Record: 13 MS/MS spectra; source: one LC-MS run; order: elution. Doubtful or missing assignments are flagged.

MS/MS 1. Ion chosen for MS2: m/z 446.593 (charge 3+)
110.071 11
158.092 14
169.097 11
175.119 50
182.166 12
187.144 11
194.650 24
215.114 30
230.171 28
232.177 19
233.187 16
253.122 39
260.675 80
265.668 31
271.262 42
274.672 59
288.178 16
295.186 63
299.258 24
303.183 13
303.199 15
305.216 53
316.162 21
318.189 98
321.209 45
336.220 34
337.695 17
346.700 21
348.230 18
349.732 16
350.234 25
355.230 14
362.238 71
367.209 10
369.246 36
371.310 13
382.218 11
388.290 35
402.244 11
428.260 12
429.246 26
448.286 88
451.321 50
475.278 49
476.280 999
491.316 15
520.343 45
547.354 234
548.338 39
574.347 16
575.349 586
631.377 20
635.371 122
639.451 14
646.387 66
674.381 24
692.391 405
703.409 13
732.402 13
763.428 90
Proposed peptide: [+304.2071]-GNVAGDS[-18.0106]K[+304.2071]
Match confidence: 0.85
Other contenders: none of these (confidence 0.15)
Modifications: a TMTpro tag on the N-terminus, dehydration on S7 and a TMTpro tag on K8
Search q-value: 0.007
Taxon: Mus musculus
Stretches of unproven order: none
Fragment matches:
m/z 476.280: b(2)
m/z 575.349: b(3)
m/z 692.391: y(4)
m/z 547.354: a(3)
m/z 635.371: y(3)
m/z 318.189: y(3)++
m/z 763.428: y(5)
m/z 448.286: a(2)
m/z 260.675: y(2)++
m/z 362.238: b(1)
m/z 646.387: b(4)
m/z 305.216: whole tag
m/z 451.321: y(1)
m/z 520.343: y(2)
m/z 674.381: y(4)-H2O
m/z 346.700: y(4)++
m/z 337.695: y(4)-H2O++
m/z 703.409: b(5)
m/z 382.218: y(5)++

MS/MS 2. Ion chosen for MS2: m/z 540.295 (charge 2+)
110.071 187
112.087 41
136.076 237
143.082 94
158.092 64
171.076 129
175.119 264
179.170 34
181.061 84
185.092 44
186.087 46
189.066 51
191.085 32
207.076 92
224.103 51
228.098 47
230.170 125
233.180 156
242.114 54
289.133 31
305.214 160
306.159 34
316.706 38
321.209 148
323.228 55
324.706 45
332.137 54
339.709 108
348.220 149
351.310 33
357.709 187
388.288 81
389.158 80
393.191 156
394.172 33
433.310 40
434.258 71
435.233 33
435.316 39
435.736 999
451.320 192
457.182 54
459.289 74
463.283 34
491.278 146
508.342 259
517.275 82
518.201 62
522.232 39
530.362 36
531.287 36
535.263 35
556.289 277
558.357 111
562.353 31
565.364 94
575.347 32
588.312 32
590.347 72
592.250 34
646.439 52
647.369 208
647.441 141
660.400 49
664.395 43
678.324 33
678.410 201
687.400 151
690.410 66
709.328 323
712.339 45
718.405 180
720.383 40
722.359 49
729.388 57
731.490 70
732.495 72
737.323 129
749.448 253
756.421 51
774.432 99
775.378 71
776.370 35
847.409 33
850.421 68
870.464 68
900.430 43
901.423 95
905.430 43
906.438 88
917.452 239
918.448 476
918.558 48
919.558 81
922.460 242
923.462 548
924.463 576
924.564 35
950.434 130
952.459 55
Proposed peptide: [+304.2071]-PGVESMR
Match confidence: 0.85
Other contenders: none of these (confidence 0.15)
Modifications: a TMTpro tag on the N-terminus
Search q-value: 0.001
Taxon: Mus musculus
Stretches of unproven order: none
Fragment matches:
m/z 175.119: y(1)
m/z 305.214: whole tag
m/z 393.191: y(3)
m/z 687.400: b(4)
m/z 558.357: b(3)
m/z 774.432: b(5)
m/z 459.289: b(2)
m/z 158.092: y(1)-NH3
m/z 756.421: b(5)-H2O
m/z 112.087: imm R-NH3
m/z 522.232: y(4)
m/z 530.362: a(3)
m/z 531.287: p-H2O++
m/z 306.159: y(2)
m/z 678.324: y(6)
m/z 289.133: y(2)-NH3

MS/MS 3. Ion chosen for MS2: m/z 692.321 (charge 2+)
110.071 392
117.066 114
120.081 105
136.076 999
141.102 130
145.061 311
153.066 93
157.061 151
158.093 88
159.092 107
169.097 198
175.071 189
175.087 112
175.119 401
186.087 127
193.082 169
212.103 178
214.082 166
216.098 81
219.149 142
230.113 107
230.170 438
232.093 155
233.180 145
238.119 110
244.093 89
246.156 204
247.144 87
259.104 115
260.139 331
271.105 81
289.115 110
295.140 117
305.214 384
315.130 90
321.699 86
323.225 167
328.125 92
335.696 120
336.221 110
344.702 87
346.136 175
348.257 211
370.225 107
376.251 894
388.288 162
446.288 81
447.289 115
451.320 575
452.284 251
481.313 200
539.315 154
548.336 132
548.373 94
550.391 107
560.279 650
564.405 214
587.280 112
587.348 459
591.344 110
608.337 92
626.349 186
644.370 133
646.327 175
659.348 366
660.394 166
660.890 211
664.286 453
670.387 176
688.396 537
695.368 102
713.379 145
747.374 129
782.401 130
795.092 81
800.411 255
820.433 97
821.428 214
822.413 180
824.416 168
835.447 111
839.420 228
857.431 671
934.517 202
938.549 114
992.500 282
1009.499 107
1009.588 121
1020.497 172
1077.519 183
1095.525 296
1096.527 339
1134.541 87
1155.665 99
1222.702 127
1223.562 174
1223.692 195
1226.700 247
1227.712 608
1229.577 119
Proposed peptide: [+304.2071]-FSSSSGYGGGSS
Match confidence: 0.99
Other contenders: -
Modifications: a TMTpro tag on the N-terminus
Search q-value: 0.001
Taxon: Homo sapiens
Stretches of unproven order: none
Fragment matches:
m/z 136.076: imm Y
m/z 857.431: b(6)
m/z 305.214: whole tag
m/z 992.500: a(7)
m/z 800.411: b(5)
m/z 452.284: b(1)
m/z 839.420: b(6)-H2O
m/z 175.071: y(2)-H2O
m/z 626.349: b(3)
m/z 1077.519: b(8)
m/z 346.136: y(5)-H2O
m/z 1020.497: b(7)
m/z 193.082: y(2)
m/z 232.093: y(3)-H2O
m/z 539.315: b(2)
m/z 713.379: b(4)
m/z 782.401: b(5)-H2O
m/z 259.104: internal GGGS
m/z 289.115: y(4)-H2O
m/z 120.081: imm F
m/z 695.368: b(4)-H2O
m/z 608.337: b(3)-H2O
m/z 1134.541: b(9)

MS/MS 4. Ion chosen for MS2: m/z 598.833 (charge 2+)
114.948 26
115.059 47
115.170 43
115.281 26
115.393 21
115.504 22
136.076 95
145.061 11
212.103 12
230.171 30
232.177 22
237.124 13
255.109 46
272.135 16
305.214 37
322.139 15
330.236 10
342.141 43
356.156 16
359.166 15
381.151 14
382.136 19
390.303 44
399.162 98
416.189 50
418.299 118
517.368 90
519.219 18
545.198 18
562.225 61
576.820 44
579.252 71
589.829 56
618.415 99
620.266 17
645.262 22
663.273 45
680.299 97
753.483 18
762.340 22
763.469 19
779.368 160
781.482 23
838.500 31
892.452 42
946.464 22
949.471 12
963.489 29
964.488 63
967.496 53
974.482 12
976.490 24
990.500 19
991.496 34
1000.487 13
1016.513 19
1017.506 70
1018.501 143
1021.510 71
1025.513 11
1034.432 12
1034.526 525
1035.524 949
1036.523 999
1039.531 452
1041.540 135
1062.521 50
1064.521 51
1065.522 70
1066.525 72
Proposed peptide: [+304.2071]-LVTYGSD[-18.0106]R
Match confidence: 0.85
Other contenders: none of these (confidence 0.15)
Modifications: a TMTpro tag on the N-terminus and dehydration on D7
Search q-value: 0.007
Taxon: Mus musculus
Stretches of unproven order: D7-R8
Fragment matches:
m/z 779.368: y(7)
m/z 418.299: b(1)
m/z 618.415: b(3)
m/z 399.162: y(4)-NH3
m/z 680.299: y(6)
m/z 136.076: imm Y
m/z 517.368: b(2)
m/z 579.252: y(5)
m/z 562.225: y(5)-NH3
m/z 589.829: p-H2O++
m/z 416.189: y(4)
m/z 255.109: y(2)-NH3
m/z 663.273: y(6)-NH3
m/z 390.303: a(1)
m/z 342.141: y(3)-NH3
m/z 305.214: whole tag
m/z 838.500: b(5)
m/z 781.482: b(4)
m/z 762.340: y(7)-NH3
m/z 763.469: b(4)-H2O
m/z 753.483: a(4)
m/z 272.135: y(2)
m/z 322.139: internal TYG
m/z 359.166: y(3)

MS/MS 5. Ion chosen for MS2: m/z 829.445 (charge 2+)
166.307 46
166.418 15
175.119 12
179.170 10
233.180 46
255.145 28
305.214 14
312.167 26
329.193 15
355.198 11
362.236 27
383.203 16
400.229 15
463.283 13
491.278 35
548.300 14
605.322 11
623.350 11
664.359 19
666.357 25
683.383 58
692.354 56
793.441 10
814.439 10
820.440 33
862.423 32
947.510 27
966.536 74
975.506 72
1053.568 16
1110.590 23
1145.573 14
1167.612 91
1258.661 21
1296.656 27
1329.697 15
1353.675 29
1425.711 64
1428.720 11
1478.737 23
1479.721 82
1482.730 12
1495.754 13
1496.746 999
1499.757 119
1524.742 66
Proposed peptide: [+304.2071]-GEGGSP[+15.9949]GLP[+15.9949]GIAGPR
Match confidence: 0.75
Other contenders: none of these (confidence 0.25)
Fragment matches:
m/z 1167.612: y(13)
m/z 966.536: y(10)
m/z 975.506: b(8)
m/z 683.383: y(7)
m/z 692.354: b(5)
m/z 491.278: b(2)
m/z 820.440: p-H2O++
m/z 862.423: b(7)
m/z 255.145: y(2)-NH3
m/z 947.510: a(8)
m/z 1296.656: y(14)
m/z 362.236: b(1)
m/z 312.167: y(3)-NH3
m/z 666.357: y(7)-NH3
m/z 1110.590: y(12)
m/z 1258.661: b(11)
m/z 664.359: a(5)
m/z 383.203: y(4)-NH3
m/z 1053.568: y(11)
m/z 329.193: y(3)
m/z 1329.697: b(12)
m/z 400.229: y(4)
m/z 1145.573: b(10)
m/z 305.214: whole tag
m/z 548.300: b(3)
m/z 463.283: a(2)
m/z 175.119: y(1)
m/z 605.322: b(4)
m/z 355.198: internal P[+15.9949]GIA

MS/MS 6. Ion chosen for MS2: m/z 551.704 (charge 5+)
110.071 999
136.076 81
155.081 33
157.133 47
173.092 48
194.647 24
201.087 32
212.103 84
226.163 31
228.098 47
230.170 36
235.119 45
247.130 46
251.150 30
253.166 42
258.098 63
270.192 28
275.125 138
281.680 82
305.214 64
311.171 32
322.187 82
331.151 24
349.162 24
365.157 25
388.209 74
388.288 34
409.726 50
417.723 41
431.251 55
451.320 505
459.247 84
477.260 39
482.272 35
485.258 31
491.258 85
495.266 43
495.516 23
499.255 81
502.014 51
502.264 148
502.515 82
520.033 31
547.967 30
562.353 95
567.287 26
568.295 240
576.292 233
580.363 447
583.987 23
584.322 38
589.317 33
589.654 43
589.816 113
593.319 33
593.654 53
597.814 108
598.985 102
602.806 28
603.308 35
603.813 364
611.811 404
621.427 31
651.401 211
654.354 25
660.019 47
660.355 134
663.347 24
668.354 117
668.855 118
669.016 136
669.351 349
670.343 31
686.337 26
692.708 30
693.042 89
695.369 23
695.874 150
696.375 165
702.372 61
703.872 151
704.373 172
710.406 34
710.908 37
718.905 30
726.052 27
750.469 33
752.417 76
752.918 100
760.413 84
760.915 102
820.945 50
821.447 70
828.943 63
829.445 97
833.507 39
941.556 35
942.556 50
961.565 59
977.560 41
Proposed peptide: [+304.2071]-RDQNYP[+15.9949]GAIAIHHPNVAEK[+304.2071]
Match confidence: 0.70
Other contenders: none of these (confidence 0.30)
Fragment matches:
m/z 110.071: imm H
m/z 451.320: y(1)
m/z 580.363: y(2)
m/z 611.811: b(8)++
m/z 576.292: b(7)++
m/z 651.401: y(3)
m/z 704.373: b(10)++ iso1
m/z 703.872: b(10)++
m/z 275.125: internal HH
m/z 669.016: b(15)+++
m/z 668.855: b(9)++ iso1
m/z 668.354: b(9)++
m/z 760.915: b(11)++ iso1
m/z 829.445: b(12)++ iso1
m/z 562.353: y(2)-H2O
m/z 491.258: b(5)++
m/z 760.413: b(11)++
m/z 212.103: internal PN
m/z 459.247: internal AIHH
m/z 322.187: internal AIH
m/z 281.680: y(2)-H2O++
m/z 136.076: imm Y
m/z 388.209: internal IHH
m/z 305.214: whole tag
m/z 828.943: b(12)++
m/z 961.565: y(6)
m/z 409.726: b(4)++
m/z 173.092: internal AE-CO
m/z 247.130: internal HH-CO
m/z 235.119: internal HP
m/z 710.908: y(10)++ iso1
m/z 603.308: b(8)-H2O++ iso1
m/z 710.406: y(10)++
m/z 750.469: y(4)
m/z 201.087: internal AE
m/z 311.171: internal PNV
m/z 226.163: y(1)++
m/z 251.150: internal IH
m/z 602.806: b(8)-H2O++
m/z 567.287: b(7)-H2O++
m/z 349.162: internal HPN

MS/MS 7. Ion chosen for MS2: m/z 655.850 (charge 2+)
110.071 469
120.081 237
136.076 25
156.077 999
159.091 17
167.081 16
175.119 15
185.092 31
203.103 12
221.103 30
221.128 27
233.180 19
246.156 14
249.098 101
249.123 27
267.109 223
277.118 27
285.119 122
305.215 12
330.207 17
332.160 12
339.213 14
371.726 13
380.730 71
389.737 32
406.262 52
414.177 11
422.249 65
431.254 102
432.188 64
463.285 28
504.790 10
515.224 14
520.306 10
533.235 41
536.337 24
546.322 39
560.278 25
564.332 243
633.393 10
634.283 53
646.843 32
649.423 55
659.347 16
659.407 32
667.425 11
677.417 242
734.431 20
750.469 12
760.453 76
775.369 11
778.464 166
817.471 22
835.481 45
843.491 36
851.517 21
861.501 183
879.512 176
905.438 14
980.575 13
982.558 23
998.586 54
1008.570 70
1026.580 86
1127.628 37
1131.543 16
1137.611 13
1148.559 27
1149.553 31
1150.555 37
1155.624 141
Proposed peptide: [+304.2071]-TGTITTFEH
Match confidence: 0.99
Other contenders: -
Modifications: a TMTpro tag on the N-terminus
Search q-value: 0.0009
Taxon: Mus musculus
Stretches of unproven order: none
Fragment matches:
m/z 156.077: y(1)
m/z 110.071: imm H
m/z 564.332: b(3)
m/z 677.417: b(4)
m/z 120.081: imm F
m/z 267.109: y(2)-H2O
m/z 861.501: b(6)-H2O
m/z 879.512: b(6)
m/z 778.464: b(5)
m/z 1155.624: b(8)
m/z 285.119: y(2)
m/z 1026.580: b(7)
m/z 760.453: b(5)-H2O
m/z 1008.570: b(7)-H2O
m/z 432.188: y(3)
m/z 649.423: a(4)
m/z 998.586: a(7)
m/z 634.283: y(5)
m/z 406.262: b(1)
m/z 533.235: y(4)
m/z 546.322: b(3)-H2O
m/z 1127.628: a(8)
m/z 659.407: b(4)-H2O
m/z 646.843: p-H2O++
m/z 185.092: internal TT-H2O
m/z 463.285: b(2)
m/z 249.123: internal TF
m/z 221.128: internal TF-CO
m/z 277.118: internal FE
m/z 536.337: a(3)
m/z 851.517: a(6)
m/z 905.438: y(8)
m/z 515.224: y(4)-H2O
m/z 1137.611: b(8)-H2O
m/z 305.215: whole tag
m/z 203.103: internal TT
m/z 750.469: a(5)
m/z 414.177: y(3)-H2O

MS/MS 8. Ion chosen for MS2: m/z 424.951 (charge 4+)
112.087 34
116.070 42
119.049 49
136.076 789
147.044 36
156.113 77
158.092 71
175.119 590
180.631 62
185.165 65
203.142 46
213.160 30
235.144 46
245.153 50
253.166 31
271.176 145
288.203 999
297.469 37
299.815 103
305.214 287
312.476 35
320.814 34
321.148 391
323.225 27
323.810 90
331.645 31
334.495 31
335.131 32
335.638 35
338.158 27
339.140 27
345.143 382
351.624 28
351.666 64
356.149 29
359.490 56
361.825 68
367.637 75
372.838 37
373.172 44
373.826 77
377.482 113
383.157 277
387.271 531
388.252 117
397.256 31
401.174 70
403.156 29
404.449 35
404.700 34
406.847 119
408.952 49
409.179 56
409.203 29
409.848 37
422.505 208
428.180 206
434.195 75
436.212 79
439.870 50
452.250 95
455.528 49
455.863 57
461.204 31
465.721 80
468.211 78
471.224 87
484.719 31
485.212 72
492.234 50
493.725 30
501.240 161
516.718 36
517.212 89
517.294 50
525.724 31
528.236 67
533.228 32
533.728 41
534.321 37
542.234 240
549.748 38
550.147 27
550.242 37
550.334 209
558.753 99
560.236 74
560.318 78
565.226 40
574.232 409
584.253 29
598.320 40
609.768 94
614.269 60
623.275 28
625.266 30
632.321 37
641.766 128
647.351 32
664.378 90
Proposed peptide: [+304.2071]-M[+15.9949]EDALDNYVIR with a calcium ion in place of two protons (+37.947 Da) (unlocalised)
Match confidence: 0.90
Other contenders: -
Taxon: Mus musculus
Fragment matches:
m/z 288.203: y(2)
m/z 136.076: imm Y
m/z 175.119: y(1)
m/z 387.271: y(3)
m/z 305.214: whole tag
m/z 550.334: y(4)
m/z 501.240: y(8)++
m/z 271.176: y(2)-NH3
m/z 558.753: y(9)++
m/z 452.250: b(1)
m/z 664.378: y(5)
m/z 465.721: y(7)++
m/z 158.092: y(1)-NH3
m/z 185.165: internal VI-CO
m/z 614.269: y(10)-H2O++
m/z 409.179: y(6)++
m/z 517.294: b(2)-CH4SO
m/z 492.234: y(8)-H2O++
m/z 408.952: p-CH4SO++++
m/z 549.748: y(9)-H2O++
m/z 550.242: y(9)-NH3++
m/z 632.321: b(3)-CH4SO
m/z 112.087: imm R-NH3
m/z 647.351: y(5)-NH3
m/z 213.160: internal VI
m/z 409.203: p-CH4SO++++ iso1
m/z 623.275: y(10)++

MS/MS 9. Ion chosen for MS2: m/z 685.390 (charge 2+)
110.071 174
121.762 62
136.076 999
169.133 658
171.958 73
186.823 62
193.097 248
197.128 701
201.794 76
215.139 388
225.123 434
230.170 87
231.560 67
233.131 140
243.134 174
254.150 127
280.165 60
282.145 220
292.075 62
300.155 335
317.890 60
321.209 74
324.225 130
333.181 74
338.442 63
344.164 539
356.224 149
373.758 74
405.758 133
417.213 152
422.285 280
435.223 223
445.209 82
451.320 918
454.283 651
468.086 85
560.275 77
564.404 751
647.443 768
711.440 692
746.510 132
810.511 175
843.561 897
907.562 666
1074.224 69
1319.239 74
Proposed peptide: EIGYPVM[+15.9949]IK[+304.2071]
Match confidence: 0.99
Other contenders: -
Modifications: oxidation on M7 and a TMTpro tag on K9
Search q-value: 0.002
Taxon: Mus musculus
Stretches of unproven order: E1-I2
Fragment matches:
m/z 136.076: imm Y
m/z 451.320: y(1)
m/z 843.561: y(5)-CH4SO
m/z 647.443: y(3)-CH4SO
m/z 564.404: y(2)
m/z 197.128: internal PV
m/z 711.440: y(3)
m/z 907.562: y(5)
m/z 169.133: internal PV-CO
m/z 454.283: y(5)++
m/z 344.164: internal PVM[+15.9949]
m/z 225.123: b(2)-H2O
m/z 215.139: a(2)
m/z 300.155: b(3)
m/z 422.285: y(5)-CH4SO++
m/z 282.145: b(3)-H2O
m/z 810.511: y(4)
m/z 243.134: b(2)
m/z 417.213: internal GYPV
m/z 405.758: y(4)++
m/z 746.510: y(4)-CH4SO
m/z 445.209: b(4)-H2O
m/z 560.275: b(5)
m/z 373.758: y(4)-CH4SO++

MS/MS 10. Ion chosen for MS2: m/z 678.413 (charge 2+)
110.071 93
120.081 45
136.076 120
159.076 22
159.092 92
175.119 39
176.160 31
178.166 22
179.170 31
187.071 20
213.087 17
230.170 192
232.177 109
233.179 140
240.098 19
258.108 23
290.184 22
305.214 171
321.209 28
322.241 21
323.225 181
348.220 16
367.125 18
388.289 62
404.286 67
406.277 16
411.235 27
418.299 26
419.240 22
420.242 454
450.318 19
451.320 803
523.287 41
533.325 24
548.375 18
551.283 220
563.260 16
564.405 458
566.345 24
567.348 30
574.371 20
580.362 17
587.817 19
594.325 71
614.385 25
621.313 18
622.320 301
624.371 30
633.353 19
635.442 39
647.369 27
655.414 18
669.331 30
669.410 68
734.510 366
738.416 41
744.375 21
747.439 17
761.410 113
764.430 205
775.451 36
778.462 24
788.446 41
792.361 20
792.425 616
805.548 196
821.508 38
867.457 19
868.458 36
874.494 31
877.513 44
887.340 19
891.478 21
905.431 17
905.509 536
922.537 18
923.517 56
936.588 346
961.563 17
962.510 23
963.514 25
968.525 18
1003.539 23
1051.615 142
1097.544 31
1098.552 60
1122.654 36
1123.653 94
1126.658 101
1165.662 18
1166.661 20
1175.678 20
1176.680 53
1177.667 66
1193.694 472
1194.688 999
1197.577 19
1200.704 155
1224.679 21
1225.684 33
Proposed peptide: [+304.2071]-DMAGLLK[+304.2071]
Match confidence: 0.90
Other contenders: -
Modifications: a TMTpro tag on the N-terminus and a TMTpro tag on K7
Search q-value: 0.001
Stretches of unproven order: G4-L5
Fragment matches:
m/z 451.320: y(1)
m/z 792.425: b(5)
m/z 905.509: b(6)
m/z 564.405: y(2)
m/z 420.242: b(1)
m/z 734.510: y(4)
m/z 936.588: y(6)
m/z 622.320: b(3)
m/z 551.283: b(2)
m/z 764.430: a(5)
m/z 805.548: y(5)
m/z 305.214: whole tag
m/z 594.325: a(3)
m/z 669.410: p-H2O++
m/z 877.513: a(6)
m/z 523.287: a(2)

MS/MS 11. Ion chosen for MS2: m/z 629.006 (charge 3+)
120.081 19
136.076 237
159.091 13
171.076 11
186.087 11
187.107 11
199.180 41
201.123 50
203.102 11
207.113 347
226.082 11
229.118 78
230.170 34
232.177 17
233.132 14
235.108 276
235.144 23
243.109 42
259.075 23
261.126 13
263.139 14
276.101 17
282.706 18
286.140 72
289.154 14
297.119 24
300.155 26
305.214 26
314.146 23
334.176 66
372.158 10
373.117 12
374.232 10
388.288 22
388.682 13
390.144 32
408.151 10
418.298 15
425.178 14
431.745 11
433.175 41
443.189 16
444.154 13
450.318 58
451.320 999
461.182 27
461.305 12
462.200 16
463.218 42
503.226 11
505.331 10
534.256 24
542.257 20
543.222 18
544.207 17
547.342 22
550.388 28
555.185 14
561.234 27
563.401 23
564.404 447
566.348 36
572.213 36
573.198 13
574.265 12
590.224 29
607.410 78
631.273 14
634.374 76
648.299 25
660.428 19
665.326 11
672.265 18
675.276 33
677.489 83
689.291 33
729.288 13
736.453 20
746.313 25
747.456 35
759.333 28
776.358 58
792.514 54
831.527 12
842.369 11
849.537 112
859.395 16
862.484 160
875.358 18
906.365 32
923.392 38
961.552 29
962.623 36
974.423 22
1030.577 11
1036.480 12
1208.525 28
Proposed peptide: AYVEANQM[+15.9949]LGDLIK[+304.2071]
Match confidence: 0.99
Other contenders: -
Modifications: oxidation on M8 and a TMTpro tag on K14
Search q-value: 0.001
Stretches of unproven order: A1-Y2
Fragment matches:
m/z 451.320: y(1)
m/z 564.404: y(2)
m/z 207.113: a(2)
m/z 235.108: b(2)
m/z 136.076: imm Y
m/z 849.537: y(5)
m/z 677.489: y(3)
m/z 229.118: internal VE
m/z 286.140: internal LGD
m/z 334.176: b(3)
m/z 776.358: b(7)
m/z 792.514: y(4)
m/z 201.123: internal VE-CO
m/z 243.109: internal NQ
m/z 463.218: b(4)
m/z 433.175: internal M[+15.9949]LGD
m/z 923.392: b(8)
m/z 962.623: y(6)
m/z 906.365: b(8)-NH3
m/z 390.144: internal NQM[+15.9949]
m/z 759.333: b(7)-NH3
m/z 1208.525: b(11)
m/z 461.182: internal ANQM[+15.9949]
m/z 300.155: internal VEA
m/z 305.214: whole tag
m/z 648.299: b(6)
m/z 534.256: b(5)
m/z 235.144: internal YV-CO
m/z 314.146: internal ANQ
m/z 282.706: y(2)++
m/z 276.101: internal QM[+15.9949]
m/z 859.395: b(8)-CH4SO
m/z 443.189: internal EANQ
m/z 233.132: internal M[+15.9949]L-CO
m/z 631.273: b(6)-NH3
m/z 263.139: internal YV
m/z 261.126: internal M[+15.9949]L
m/z 1036.480: b(9)
m/z 831.527: y(5)-H2O
m/z 503.226: internal NQM[+15.9949]L
m/z 186.087: internal AN

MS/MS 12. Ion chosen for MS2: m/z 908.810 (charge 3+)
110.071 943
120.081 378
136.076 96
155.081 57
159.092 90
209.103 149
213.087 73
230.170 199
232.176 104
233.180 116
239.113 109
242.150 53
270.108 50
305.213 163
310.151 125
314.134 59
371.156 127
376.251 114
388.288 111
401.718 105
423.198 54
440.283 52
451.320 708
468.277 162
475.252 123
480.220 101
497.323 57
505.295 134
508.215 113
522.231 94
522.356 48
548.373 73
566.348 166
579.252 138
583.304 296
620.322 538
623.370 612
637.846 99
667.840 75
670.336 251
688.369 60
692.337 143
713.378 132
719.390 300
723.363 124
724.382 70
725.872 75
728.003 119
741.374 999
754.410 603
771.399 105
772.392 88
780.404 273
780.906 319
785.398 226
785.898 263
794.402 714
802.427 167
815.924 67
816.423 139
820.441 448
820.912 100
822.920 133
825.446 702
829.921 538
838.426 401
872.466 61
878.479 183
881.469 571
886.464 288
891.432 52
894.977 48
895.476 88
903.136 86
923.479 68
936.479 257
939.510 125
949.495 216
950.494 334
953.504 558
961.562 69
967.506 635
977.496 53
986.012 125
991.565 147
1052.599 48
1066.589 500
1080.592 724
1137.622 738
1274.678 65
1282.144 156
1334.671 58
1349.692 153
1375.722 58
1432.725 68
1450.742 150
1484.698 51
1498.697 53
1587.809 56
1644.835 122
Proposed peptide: [+304.2071]-AEDVTFIGPDTHAIQAMGDK[+304.2071]
Match confidence: 0.99
Other contenders: -
Modifications: a TMTpro tag on the N-terminus and a TMTpro tag on K20
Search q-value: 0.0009
Taxon: Mus musculus
Stretches of unproven order: P9-D10
Fragment matches:
m/z 110.071: imm H
m/z 1137.622: b(8)
m/z 1080.592: b(7)
m/z 794.402: b(12)++
m/z 451.320: y(1)
m/z 825.446: y(5)
m/z 967.506: b(6)
m/z 623.370: y(3)
m/z 754.410: y(4)
m/z 953.504: y(6)
m/z 829.921: b(13)++
m/z 620.322: b(3)
m/z 1066.589: y(7)
m/z 820.441: b(5)
m/z 120.081: imm F
m/z 950.494: b(15)++
m/z 719.390: b(4)
m/z 886.464: b(14)++
m/z 785.898: y(12)-NH3++
m/z 936.479: y(6)-NH3
m/z 785.398: b(12)-H2O++
m/z 949.495: b(6)-H2O
m/z 802.427: b(5)-H2O
m/z 566.348: y(2)
m/z 305.213: whole tag
m/z 1349.692: b(10)
m/z 1450.742: b(11)
m/z 209.103: internal HA
m/z 505.295: b(2)
m/z 822.920: y(13)++
m/z 371.156: internal GPDT
m/z 310.151: internal THA
m/z 986.012: b(16)++
m/z 939.510: a(6)
m/z 1644.835: y(13)
m/z 376.251: b(1)
m/z 239.113: internal TH
m/z 820.912: b(13)-H2O++
m/z 637.846: y(9)++
m/z 522.231: internal PDTHA
m/z 903.136: p-NH3+++
m/z 213.087: internal PD
m/z 1432.725: b(11)-H2O
m/z 1274.678: y(9)
m/z 688.369: y(10)++
m/z 314.134: internal PDT
m/z 1375.722: y(10)
m/z 155.081: internal GP
m/z 1587.809: b(12)
m/z 242.150: internal IQ
m/z 977.496: b(16)-NH3++
m/z 270.108: internal GPD
m/z 1052.599: a(7)

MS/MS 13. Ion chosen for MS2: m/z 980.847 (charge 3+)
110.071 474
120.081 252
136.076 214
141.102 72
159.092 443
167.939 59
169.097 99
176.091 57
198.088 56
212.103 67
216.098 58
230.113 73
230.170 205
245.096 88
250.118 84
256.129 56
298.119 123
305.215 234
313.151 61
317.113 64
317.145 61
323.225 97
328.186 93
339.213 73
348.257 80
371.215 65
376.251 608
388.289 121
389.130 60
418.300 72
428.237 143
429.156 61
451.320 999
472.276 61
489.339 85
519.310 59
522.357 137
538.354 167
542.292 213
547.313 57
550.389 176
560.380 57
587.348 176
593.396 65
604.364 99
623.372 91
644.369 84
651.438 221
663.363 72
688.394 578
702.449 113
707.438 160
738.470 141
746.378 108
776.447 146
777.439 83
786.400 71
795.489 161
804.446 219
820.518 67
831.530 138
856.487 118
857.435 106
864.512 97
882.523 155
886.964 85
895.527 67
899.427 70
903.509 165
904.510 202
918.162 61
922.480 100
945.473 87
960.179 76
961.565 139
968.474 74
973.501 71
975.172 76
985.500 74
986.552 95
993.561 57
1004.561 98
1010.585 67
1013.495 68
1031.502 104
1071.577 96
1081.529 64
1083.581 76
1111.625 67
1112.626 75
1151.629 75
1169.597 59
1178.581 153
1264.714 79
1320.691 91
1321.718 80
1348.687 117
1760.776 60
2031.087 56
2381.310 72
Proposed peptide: [+304.2071]-LAAEDVTFIGPDTHAIQAM[+31.9898]GDK[+304.2071]
Match confidence: 0.90
Other contenders: -
Modifications: a TMTpro tag on the N-terminus, dioxidation on M19 and a TMTpro tag on K22
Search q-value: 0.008
Taxon: Mus musculus
Stretches of unproven order: E4-D5, P11-H14, A15-I16, G20-D21
Fragment matches:
m/z 451.320: y(1)
m/z 110.071: imm H
m/z 120.081: imm F
m/z 305.215: whole tag
m/z 804.446: b(5)
m/z 903.509: b(6)
m/z 776.447: a(5)
m/z 857.435: y(5)
m/z 1004.561: b(7)
m/z 986.552: b(7)-H2O
m/z 623.372: y(3)
m/z 489.339: b(2)
m/z 1321.718: b(10)
m/z 1264.714: b(9)
m/z 975.172: p-NH3+++
m/z 1151.629: b(8)
m/z 968.474: y(6)-NH3
m/z 985.500: y(6)
m/z 418.300: b(1)
m/z 786.400: y(4)
m/z 1169.597: y(8)
m/z 560.380: b(3)

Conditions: This sample is of Mus musculus origin. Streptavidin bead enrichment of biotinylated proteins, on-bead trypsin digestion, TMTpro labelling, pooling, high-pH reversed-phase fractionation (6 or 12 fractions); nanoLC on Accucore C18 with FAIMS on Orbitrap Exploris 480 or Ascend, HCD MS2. Experimental condition: extract: streptavidin-enriched biotinylated proteins; fraction: fraction 4. The proteins underwent trypsin digestion. Fragment ions were generated by HCD.